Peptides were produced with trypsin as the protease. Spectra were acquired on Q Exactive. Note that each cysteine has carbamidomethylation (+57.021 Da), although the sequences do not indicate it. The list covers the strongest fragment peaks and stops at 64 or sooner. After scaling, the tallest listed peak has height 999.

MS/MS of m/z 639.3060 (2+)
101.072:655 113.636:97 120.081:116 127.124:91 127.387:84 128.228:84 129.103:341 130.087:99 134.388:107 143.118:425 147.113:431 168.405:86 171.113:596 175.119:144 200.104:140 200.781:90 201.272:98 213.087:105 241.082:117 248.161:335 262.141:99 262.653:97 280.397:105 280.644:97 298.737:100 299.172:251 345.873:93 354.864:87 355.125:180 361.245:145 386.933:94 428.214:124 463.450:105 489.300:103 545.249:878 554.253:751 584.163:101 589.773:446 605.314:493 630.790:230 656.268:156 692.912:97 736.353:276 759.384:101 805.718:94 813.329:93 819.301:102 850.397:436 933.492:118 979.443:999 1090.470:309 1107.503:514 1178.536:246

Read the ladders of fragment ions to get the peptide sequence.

The precursor, m/z 639.3060 with charge state 2+, has neutral mass 1276.597 Da.

We read the y series from the C-terminus, starting from water plus a proton (19.018):
y1 147.113: +128.095 = K
y2 248.161: +101.048 = T
y3 361.245: +113.084 = L/I
y5 605.314: +244.069 = a gap consistent with D + E, or M(+15.99) + P
y6 736.353: +131.039 = M
y7 850.397: +114.044 = N
y8 979.443: +129.046 = E
y9 1107.503: +128.060 = Q
y10 1178.536: +71.033 = A
The gap from the last y ion to the whole peptide (MH+) is 99.07, which corresponds to V

b series (read from the N-terminus; start 1.007, a proton):
b2 171.113: +170.106 = a gap consistent with A + V, or G + L/I
b3 299.172: +128.059 = Q
b4 428.214: +129.042 = E

The steps fix VAQENM(244.069 Da)LTK, where a mass stands for residues that they leave open. L stands for leucine or isoleucine, which have the same mass.

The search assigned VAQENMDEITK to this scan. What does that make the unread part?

DE accounts for the 244.069 gap (calc. 244.070).
Peptide mass: 1276.597 Da (calculated).

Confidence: 99%
Fragment assignments:
* 101.072 = immonium Q
* 129.103 = y1-18
* 130.087 = y1-17
* 143.118 = a2
* 147.113 = y1
* 171.113 = b2
* 200.104 = internal-AQ
* 248.161 = y2
* 299.172 = b3
* 361.245 = y3
* 428.214 = b4
* 545.249 = y9-18^2
* 554.253 = y9^2
* 589.773 = y10^2
* 605.314 = y5
* 630.790 = parent-17^2
* 656.268 = b6-17
* 736.353 = y6
* 850.397 = y7
* 979.443 = y8
* 1090.470 = y9-17
* 1107.503 = y9
* 1178.536 = y10